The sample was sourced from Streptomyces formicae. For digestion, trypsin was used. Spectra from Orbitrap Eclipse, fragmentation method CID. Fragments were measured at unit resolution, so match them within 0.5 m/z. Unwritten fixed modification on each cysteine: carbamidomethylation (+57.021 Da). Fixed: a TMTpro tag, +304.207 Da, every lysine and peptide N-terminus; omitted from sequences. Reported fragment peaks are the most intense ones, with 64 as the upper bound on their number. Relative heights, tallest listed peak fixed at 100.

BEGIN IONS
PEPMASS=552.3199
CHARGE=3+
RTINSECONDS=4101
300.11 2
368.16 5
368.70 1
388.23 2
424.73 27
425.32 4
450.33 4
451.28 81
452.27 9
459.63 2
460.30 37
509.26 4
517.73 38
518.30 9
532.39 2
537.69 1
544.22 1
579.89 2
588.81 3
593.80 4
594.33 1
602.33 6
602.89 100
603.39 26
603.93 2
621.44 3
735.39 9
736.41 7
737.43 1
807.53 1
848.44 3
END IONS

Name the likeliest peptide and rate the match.
GMNQLADAVK
Match confidence: very strong, 99%
Next best: none close

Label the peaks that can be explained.
ion	m/z
b(5)(2+)	424.73
y(1)	451.28
y(1)+i	452.27
b(6)(2+)	460.30
b(7)(2+)	517.73
y(2)-18	532.39
b(9)-18(2+)	593.80
b(9)(2+)	602.89
y(3)	621.44
b(4)	735.39
y(5)	807.53
b(5)	848.44

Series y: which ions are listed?
y1, y3 and y5.

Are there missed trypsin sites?
None.